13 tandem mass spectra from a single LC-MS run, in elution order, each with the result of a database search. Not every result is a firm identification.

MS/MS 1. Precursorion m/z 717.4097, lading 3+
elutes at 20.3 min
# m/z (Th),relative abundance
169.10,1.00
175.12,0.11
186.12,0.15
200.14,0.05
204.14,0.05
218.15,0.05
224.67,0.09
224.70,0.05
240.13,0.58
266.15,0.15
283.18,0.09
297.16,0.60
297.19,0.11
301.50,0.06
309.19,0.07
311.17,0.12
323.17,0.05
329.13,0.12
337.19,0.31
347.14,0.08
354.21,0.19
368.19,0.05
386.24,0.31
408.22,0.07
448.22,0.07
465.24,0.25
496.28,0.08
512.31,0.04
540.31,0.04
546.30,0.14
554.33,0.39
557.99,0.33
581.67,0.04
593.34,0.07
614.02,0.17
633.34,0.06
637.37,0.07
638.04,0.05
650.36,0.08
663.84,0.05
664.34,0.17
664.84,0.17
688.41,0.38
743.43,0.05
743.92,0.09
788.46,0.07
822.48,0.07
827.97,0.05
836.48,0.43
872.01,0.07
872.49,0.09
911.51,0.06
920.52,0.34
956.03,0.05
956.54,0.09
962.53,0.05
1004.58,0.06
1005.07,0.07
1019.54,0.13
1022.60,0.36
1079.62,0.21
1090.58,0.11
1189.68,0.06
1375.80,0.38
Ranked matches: {"AAPAPAPAQPAKPAATK(+57.02)PAPAAK": 0.35}
Fragment annotation:
218.15 y(2)
386.24 y(4)
554.33 y(6)
1079.62 y(11)
540.31 y(11)(2+)
1375.80 y(14)
688.41 y(14)(2+)
836.48 y(17)(2+)
872.01 y(18)(2+)
920.52 y(19)(2+)
1004.58 y(21)(2+)
240.13 b(3)
311.17 b(4)
408.22 b(5)
200.14 y(2)-H2O
822.48 y(8)-H2O
743.43 y(15)-H2O(2+)
743.92 y(15)-NH3(2+)
827.97 y(17)-NH3(2+)
283.18 a(4)
266.15 int PAP
297.16 int PAQ
297.19 int PAK
337.19 int APAP
354.21 int K(+57.02)PA
368.19 int APAQ
465.24 int PAPAQ
593.34 int PAQPAK

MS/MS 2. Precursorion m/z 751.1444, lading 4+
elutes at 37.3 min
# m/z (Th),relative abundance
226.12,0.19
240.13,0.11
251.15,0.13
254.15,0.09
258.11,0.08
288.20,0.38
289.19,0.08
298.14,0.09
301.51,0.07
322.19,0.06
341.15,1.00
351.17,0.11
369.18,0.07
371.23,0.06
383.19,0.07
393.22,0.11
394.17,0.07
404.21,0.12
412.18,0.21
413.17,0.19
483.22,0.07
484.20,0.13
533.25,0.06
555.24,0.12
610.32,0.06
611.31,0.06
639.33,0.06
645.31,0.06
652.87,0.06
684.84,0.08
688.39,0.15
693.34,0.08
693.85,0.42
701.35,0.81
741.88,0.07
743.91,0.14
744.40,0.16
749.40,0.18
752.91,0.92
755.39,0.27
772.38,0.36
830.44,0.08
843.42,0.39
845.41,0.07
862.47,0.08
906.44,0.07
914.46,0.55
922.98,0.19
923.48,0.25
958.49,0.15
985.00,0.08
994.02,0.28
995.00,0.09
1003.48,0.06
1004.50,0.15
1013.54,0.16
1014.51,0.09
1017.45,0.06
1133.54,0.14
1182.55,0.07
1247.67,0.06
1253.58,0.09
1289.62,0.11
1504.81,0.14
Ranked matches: {"EKLGVGVRPEAPAAEPGADAAVAAAPAEDAAK as its M+2 isotope": 0.90}
Fragment annotation:
289.19 y(3)
404.21 y(4)
533.25 y(5)
701.35 y(7)
351.17 y(7)(2+)
772.38 y(8)
843.42 y(9)
914.46 y(10)
1013.54 y(11)
371.23 b(3)
652.87 b(13)(2+)
688.39 b(14)(2+)
1504.81 b(15)
752.91 b(15)(2+)
922.98 b(19)(2+)
958.49 b(20)(2+)
639.33 b(20)(3+)
994.02 b(21)(2+)
1253.58 y(14)-NH3
240.13 b(2)-H2O
743.91 b(15)-H2O(2+)
744.40 b(15)-NH3(2+)
985.00 b(21)-H2O(2+)
226.12 int PGA
258.11 int ADA
298.14 int PEA
341.15 int PGAD
369.18 int EAPA
412.18 int PGADA
413.17 int PAED
483.22 int PGADAA
484.20 int PAEDA
555.24 int PAEDAA
923.48 b(19)(2+) isotope

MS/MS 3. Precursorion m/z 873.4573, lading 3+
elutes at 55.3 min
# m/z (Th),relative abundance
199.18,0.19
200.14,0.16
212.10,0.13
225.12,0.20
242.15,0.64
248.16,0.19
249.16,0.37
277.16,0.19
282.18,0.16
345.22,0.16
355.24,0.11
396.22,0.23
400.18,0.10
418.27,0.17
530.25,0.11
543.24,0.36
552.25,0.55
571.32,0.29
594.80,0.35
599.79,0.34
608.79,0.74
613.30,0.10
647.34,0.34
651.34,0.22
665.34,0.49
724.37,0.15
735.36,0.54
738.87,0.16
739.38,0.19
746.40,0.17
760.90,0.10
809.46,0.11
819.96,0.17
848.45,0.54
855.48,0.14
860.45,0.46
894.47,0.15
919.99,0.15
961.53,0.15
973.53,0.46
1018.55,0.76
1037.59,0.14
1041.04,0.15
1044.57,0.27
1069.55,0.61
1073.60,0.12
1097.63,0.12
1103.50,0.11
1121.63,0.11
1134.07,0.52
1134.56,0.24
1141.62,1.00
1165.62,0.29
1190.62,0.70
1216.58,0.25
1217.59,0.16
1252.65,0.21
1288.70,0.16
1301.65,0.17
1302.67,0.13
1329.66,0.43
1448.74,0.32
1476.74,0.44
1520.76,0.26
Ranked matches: {"LYEMHRDGTLLFPAINVNDAVTK as its M+1 isotope": 0.99}
Fragment annotation:
248.16 y(2)
418.27 y(4)
647.34 y(6)
746.40 y(7)
860.45 y(8)
973.53 y(9)
1044.57 y(10)
1141.62 y(11)
571.32 y(11)(2+)
1288.70 y(12)
894.47 y(17)(2+)
1041.04 y(19)(2+)
1252.65 y(22)(2+)
277.16 b(2)
1103.50 b(9)
552.25 b(9)(2+)
1216.58 b(10)
608.79 b(10)(2+)
1329.66 b(11)
665.34 b(11)(2+)
1476.74 b(12)
738.87 b(12)(2+)
543.24 b(9)-H2O(2+)
599.79 b(10)-H2O(2+)
249.16 a(2)
1448.74 a(12)
282.18 int PAI
396.22 int PAIN
400.18 int VNDA
739.38 b(12)(2+) isotope

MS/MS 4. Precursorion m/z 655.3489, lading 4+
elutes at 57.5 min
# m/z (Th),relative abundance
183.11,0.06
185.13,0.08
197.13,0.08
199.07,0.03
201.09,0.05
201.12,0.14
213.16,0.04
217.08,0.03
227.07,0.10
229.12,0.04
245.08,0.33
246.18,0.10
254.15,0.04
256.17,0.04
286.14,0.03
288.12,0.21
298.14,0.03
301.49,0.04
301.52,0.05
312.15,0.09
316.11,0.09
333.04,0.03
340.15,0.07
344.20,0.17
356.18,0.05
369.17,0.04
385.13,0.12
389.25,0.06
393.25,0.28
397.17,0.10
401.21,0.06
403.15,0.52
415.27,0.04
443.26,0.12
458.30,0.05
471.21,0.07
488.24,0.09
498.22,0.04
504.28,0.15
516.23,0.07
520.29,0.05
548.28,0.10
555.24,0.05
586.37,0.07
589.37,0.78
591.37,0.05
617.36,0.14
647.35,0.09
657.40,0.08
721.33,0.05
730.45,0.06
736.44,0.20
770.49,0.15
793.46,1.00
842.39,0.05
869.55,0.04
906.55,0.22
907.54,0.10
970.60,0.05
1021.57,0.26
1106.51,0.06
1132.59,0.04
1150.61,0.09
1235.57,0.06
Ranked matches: {"EVATKTN(+0.98)DIAGDGTTTATVLAQALVR as its M+1 isotope": 0.90}
Fragment annotation:
458.30 y(4)
586.37 y(5)
657.40 y(6)
770.49 y(7)
869.55 y(8)
970.60 y(9)
229.12 b(2)
1150.61 y(23)-H2O(2+)
842.39 b(8)-H2O
201.12 a(2)

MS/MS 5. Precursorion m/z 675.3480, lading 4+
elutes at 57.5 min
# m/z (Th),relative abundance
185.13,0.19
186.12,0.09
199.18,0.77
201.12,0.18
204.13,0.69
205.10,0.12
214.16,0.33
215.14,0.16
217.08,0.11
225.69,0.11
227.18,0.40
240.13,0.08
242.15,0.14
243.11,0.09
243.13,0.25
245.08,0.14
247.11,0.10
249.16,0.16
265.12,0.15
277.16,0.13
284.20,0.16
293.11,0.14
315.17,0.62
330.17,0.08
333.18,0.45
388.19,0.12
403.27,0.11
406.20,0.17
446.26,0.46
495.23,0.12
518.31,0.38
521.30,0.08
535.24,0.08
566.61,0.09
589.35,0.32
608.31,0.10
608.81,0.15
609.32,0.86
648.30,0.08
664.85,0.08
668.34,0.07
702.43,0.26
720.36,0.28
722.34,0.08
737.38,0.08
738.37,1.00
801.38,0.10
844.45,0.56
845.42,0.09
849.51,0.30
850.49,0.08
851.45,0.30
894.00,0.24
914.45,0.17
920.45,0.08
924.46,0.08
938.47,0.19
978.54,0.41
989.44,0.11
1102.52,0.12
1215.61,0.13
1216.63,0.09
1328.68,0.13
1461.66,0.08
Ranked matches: {"ILGFDEKAFGHISTGGGASLEYLEGK as its M+2 isotope": 0.90}
Fragment annotation:
204.13 y(2)
333.18 y(3)
446.26 y(4)
609.32 y(5)
738.37 y(6)
851.45 y(7)
227.18 b(2)
284.20 b(3)
1215.61 b(11)
608.31 b(11)(2+)
664.85 b(12)(2+)
186.12 y(2)-H2O
315.17 y(3)-H2O
720.36 y(6)-H2O
914.45 b(19)-H2O(2+)
199.18 a(2)
201.12 int IS
205.10 int GF
215.14 int LE-CO
217.08 int DE-CO
243.11 int GGGA
243.13 int LE
245.08 int DE
249.16 int YL-CO
265.12 int EY-CO
277.16 int YL
293.11 int EY
330.17 int SLE
388.19 int LEY-H2O
406.20 int LEY
535.24 int EYLE
608.81 b(11)(2+) isotope

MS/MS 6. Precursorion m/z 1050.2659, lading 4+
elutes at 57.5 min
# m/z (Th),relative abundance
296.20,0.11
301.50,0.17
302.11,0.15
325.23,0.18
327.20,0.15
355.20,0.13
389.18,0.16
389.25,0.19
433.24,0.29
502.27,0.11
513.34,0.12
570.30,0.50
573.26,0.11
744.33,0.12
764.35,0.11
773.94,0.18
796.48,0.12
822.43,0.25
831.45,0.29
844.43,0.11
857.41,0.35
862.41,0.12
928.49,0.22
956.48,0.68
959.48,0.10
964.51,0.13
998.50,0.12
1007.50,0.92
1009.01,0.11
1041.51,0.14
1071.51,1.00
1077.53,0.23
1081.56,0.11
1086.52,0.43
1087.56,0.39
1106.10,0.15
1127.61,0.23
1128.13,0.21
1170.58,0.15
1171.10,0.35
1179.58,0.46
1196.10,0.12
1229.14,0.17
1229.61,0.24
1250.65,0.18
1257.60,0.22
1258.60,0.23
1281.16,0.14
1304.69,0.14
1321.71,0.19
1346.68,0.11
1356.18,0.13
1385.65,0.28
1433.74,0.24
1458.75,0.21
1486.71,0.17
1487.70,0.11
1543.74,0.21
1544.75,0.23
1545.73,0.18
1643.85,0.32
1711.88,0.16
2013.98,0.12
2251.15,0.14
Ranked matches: {"SVDRDGNLVDWQTGPVVWGTPGTN(+0.98)GQHAYYQLIHQGTK as its M+2 isotope": 0.90}
Fragment annotation:
433.24 y(4)
570.30 y(5)
796.48 y(7)
1250.65 y(10)
1321.71 y(11)
1458.75 y(12)
1643.85 y(14)
822.43 y(14)(2+)
2013.98 y(18)
1007.50 y(18)(2+)
1086.52 y(20)(2+)
1179.58 y(21)(2+)
573.26 b(5)
744.33 b(7)
857.41 b(8)
956.48 b(9)
1071.51 b(10)
1257.60 b(11)
1385.65 b(12)
1486.71 b(13)
1543.74 b(14)
1041.51 b(19)(2+)
998.50 y(18)-H2O(2+)
1077.53 y(20)-H2O(2+)
1170.58 y(21)-H2O(2+)
1346.68 y(25)-H2O(2+)
928.49 a(9)
296.20 int PVV
302.11 int DW
327.20 int NLV
355.20 int TGPV
1258.60 b(11) isotope
1544.75 b(14) isotope

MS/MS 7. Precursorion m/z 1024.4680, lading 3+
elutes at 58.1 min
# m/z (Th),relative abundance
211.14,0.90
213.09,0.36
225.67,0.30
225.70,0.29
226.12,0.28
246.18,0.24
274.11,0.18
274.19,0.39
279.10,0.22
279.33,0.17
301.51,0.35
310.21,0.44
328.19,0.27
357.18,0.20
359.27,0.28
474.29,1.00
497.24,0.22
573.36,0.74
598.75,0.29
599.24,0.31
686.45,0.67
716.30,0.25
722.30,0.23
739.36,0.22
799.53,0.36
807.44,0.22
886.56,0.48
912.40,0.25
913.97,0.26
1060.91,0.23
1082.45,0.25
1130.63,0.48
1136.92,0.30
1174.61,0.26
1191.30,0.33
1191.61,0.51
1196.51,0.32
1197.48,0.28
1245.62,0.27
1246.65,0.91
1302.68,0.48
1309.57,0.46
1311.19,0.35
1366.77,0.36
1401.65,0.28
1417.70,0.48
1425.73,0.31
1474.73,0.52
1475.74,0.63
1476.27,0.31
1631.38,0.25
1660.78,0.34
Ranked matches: {"SPDGSVEHTGDN(+0.98)LTGEGDGDDESLLVDLVK": 0.80, "SPDGSVEHTGDNLTGEGDGDDESLLVDLVK as its M+1 isotope": 0.10}
Fragment annotation, assuming the first:
246.18 y(2)
359.27 y(3)
474.29 y(4)
573.36 y(5)
686.45 y(6)
799.53 y(7)
886.56 y(8)
1130.63 y(10)
1302.68 y(12)
1417.70 y(13)
1474.73 y(14)
1660.78 y(16)
1082.45 b(11)
1197.48 b(12)
599.24 b(12)(2+)
1136.92 b(23)(2+)
328.19 int LVD

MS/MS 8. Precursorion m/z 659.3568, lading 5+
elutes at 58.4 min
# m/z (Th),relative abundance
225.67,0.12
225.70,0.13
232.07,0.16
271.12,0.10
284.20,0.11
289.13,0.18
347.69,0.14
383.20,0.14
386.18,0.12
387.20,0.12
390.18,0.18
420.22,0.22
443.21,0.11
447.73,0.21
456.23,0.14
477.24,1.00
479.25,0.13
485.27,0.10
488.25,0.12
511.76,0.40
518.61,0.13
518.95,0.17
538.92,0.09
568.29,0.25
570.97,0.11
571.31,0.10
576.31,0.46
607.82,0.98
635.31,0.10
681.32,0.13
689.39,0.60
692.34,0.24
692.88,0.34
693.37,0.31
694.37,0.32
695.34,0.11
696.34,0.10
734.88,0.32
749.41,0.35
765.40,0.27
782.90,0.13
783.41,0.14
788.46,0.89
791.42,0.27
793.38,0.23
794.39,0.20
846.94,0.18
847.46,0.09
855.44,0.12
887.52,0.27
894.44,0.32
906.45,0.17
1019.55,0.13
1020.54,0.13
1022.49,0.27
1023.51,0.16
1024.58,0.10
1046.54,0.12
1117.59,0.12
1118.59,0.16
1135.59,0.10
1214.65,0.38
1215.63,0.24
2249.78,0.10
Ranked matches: {"C(+57.02)KTPFHNVIKDAGIQLSEIDHVVLVGGSTR as its M+2 isotope": 0.90}
Fragment annotation:
420.22 y(4)
477.24 y(5)
576.31 y(6)
689.39 y(7)
788.46 y(8)
887.52 y(9)
1024.58 y(10)
289.13 b(2)
390.18 b(3)
386.18 b(6)(2+)
443.21 b(7)(2+)
734.88 b(13)(2+)
791.42 b(14)(2+)
855.44 b(15)(2+)
271.12 b(2)-H2O
782.90 b(14)-NH3(2+)
846.94 b(15)-NH3(2+)
783.41 b(14)-NH3(2+) isotope

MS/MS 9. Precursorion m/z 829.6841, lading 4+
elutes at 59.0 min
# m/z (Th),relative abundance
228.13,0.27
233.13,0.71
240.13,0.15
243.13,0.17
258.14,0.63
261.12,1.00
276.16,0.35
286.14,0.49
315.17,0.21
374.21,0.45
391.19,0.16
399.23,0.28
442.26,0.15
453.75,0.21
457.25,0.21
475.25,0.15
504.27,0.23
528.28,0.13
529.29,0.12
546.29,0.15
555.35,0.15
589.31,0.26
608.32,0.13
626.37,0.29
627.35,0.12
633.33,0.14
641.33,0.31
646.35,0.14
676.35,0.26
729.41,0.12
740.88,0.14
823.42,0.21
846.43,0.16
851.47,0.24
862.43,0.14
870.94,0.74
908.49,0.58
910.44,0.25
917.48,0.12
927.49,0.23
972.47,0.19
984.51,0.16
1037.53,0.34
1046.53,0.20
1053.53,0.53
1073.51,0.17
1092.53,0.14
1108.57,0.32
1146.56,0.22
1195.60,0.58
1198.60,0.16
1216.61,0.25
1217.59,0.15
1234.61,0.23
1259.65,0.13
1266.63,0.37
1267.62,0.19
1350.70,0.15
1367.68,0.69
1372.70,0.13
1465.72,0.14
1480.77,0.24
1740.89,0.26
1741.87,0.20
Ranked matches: {"AKIELSSSTETSINLPYITASAEGPLHLDEK as its M+1 isotope": 0.99}
Fragment annotation:
276.16 y(2)
391.19 y(3)
504.27 y(4)
641.33 y(5)
851.47 y(7)
908.49 y(8)
1037.53 y(9)
1108.57 y(10)
1195.60 y(11)
1266.63 y(12)
1367.68 y(13)
1480.77 y(14)
740.88 y(14)(2+)
1740.89 y(16)
870.94 y(16)(2+)
927.49 y(17)(2+)
984.51 y(18)(2+)
442.26 b(4)
555.35 b(5)
729.41 b(7)
917.48 b(9)
1046.53 b(10)
1234.61 b(12)
258.14 y(2)-H2O
862.43 y(16)-NH3(2+)
1216.61 b(12)-H2O
1217.59 b(12)-NH3
228.13 int IN
233.13 int PY-CO
243.13 int IE
261.12 int PY
315.17 int SIN
374.21 int LPY
475.25 int PYIT
633.33 int PYITAS

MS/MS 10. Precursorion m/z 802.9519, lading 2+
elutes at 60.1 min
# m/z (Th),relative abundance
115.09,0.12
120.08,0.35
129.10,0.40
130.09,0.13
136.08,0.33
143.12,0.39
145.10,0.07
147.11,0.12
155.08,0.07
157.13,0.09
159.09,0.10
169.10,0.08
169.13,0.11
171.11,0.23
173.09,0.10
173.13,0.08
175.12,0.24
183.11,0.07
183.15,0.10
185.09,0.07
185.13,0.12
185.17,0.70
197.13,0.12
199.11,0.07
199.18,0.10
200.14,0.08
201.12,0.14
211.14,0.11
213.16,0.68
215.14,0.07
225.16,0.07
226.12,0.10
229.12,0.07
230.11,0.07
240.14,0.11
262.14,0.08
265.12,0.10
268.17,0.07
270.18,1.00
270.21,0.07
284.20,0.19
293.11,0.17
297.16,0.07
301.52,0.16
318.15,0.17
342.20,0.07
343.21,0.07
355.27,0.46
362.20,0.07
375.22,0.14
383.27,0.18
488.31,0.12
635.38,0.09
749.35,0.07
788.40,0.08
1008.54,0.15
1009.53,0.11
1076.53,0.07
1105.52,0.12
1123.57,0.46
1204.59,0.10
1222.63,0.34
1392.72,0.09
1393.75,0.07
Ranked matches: {"VLGIVN(+0.98)GTTNFILDK": 0.95}
Fragment annotation:
147.11 y(1)
262.14 y(2)
375.22 y(3)
488.31 y(4)
635.38 y(5)
1008.54 y(9)
1123.57 y(10)
1222.63 y(11)
213.16 b(2)
270.18 b(3)
383.27 b(4)
129.10 y(1)-H2O
130.09 y(1)-NH3
185.17 a(2)
355.27 a(4)
143.12 int LG-CO
171.11 int LG
201.12 int LD-CO
229.12 int LD
284.20 int LGI
342.20 int ILD
120.08 F immonium

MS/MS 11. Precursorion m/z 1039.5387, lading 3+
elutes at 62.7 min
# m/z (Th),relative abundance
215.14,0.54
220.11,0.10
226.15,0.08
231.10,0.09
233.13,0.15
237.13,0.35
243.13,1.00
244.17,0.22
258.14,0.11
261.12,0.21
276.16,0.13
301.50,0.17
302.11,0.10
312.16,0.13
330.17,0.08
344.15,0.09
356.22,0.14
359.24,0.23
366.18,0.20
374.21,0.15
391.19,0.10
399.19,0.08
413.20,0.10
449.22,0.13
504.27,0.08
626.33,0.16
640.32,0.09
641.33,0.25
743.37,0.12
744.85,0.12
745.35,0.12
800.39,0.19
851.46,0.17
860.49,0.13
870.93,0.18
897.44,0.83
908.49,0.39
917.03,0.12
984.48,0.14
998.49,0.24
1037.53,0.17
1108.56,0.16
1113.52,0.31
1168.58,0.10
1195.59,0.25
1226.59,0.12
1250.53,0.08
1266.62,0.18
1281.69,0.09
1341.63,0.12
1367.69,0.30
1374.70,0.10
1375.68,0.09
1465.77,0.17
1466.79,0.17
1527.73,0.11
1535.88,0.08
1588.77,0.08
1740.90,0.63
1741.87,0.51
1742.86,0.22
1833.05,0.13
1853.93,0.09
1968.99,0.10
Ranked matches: {"IELSSSTETSINLPYITASAEGPLHLDEK as its M+1 isotope": 0.80, "IELSSSTETSIN(+0.98)LPYITASAEGPLHLDEK": 0.10}
Fragment annotation, assuming the first:
276.16 y(2)
391.19 y(3)
504.27 y(4)
641.33 y(5)
851.46 y(7)
908.49 y(8)
1037.53 y(9)
1108.56 y(10)
1195.59 y(11)
1266.62 y(12)
1367.69 y(13)
1740.90 y(16)
870.93 y(16)(2+)
1853.93 y(17)
243.13 b(2)
356.22 b(3)
1375.68 b(13)
258.14 y(2)-H2O
312.16 y(5)-H2O(2+)
215.14 a(2)
231.10 int TE
233.13 int PY-CO
261.12 int PY
330.17 int ELS
366.18 int HLD
374.21 int LPY

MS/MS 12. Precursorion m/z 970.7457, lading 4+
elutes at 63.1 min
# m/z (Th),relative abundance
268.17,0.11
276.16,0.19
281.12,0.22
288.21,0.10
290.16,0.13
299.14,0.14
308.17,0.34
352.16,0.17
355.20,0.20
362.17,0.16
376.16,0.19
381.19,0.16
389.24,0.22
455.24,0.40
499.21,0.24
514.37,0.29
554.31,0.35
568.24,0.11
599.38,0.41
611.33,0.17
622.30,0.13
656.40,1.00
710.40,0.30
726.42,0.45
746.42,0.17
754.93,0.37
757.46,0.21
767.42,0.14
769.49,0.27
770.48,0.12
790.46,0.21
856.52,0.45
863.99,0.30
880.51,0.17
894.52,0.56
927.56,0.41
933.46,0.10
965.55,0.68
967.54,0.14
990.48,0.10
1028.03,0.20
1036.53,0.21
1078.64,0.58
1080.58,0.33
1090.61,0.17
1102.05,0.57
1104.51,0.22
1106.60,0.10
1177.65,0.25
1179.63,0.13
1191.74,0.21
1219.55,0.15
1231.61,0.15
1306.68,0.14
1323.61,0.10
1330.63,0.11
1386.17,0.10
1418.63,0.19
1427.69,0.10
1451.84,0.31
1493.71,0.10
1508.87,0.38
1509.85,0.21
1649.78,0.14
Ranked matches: {"GIHFVGVGISGGEEGALHGPSIMPGGSAESYASLGPLLEK as its M+2 isotope": 0.99}
Fragment annotation:
276.16 y(2)
389.24 y(3)
599.38 y(5)
656.40 y(6)
769.49 y(7)
856.52 y(8)
927.56 y(9)
1090.61 y(10)
1177.65 y(11)
1306.68 y(12)
1427.69 y(29)(2+)
308.17 b(3)
455.24 b(4)
554.31 b(5)
611.33 b(6)
710.40 b(7)
767.42 b(8)
880.51 b(9)
967.54 b(10)
1036.53 b(22)(2+)
1102.05 b(23)(2+)
290.16 b(3)-H2O
268.17 int LGP
299.14 int PGGS
355.20 int GPSI
499.21 int PGGSAE

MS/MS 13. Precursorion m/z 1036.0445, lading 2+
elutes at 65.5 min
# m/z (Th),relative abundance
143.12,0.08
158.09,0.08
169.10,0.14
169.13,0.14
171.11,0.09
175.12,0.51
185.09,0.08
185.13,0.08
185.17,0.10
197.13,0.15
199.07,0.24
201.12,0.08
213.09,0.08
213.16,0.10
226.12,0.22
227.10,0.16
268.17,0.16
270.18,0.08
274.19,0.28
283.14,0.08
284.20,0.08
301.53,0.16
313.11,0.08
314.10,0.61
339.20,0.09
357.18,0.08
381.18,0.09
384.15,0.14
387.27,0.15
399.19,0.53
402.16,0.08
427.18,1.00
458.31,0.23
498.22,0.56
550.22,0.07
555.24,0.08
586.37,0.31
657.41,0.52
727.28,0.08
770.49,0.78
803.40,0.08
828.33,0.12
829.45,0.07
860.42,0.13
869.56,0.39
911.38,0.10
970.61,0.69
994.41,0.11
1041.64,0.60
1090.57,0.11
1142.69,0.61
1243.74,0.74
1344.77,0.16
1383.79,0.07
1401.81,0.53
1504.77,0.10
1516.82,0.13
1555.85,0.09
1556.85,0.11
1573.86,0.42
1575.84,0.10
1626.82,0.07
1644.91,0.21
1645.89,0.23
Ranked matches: {"TN(-17.03)DIAGDGTTTATVLAQALVR": 0.75}
Fragment annotation:
175.12 y(1)
274.19 y(2)
387.27 y(3)
458.31 y(4)
586.37 y(5)
657.41 y(6)
770.49 y(7)
869.56 y(8)
970.61 y(9)
1041.64 y(10)
1142.69 y(11)
1243.74 y(12)
1344.77 y(13)
1401.81 y(14)
1573.86 y(16)
1644.91 y(17)
199.07 b(2)
314.10 b(3)
427.18 b(4)
498.22 b(5)
555.24 b(6)
828.33 b(9)
158.09 y(1)-NH3
1383.79 y(14)-H2O
1555.85 y(16)-H2O
911.38 b(10)-H2O
399.19 a(4)
185.13 int IA
185.17 int VL-CO
201.12 int TV
213.16 int VL
284.20 int VLA
357.18 int DIAG
1556.85 y(16)-H2O isotope

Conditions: Organism(s): Streptomyces peucetius subsp. caesius. The industrial Streptomyces peucetius strain G001 was engineered with aclarubicin and rhodomycin pathway genes and a dnrS deletion to produce N,N-dimethylated anthracyclines. Label-free quantitative proteomics of the engineered strain MAG304, grown in E1 medium and harvested after 2, 3 or 4 days, was used to check whether the P450 DoxA is abundant enough. Protein digestion was performed with trypsin. Instrument used: Q Exactive HF. Fragmentation used: HCD.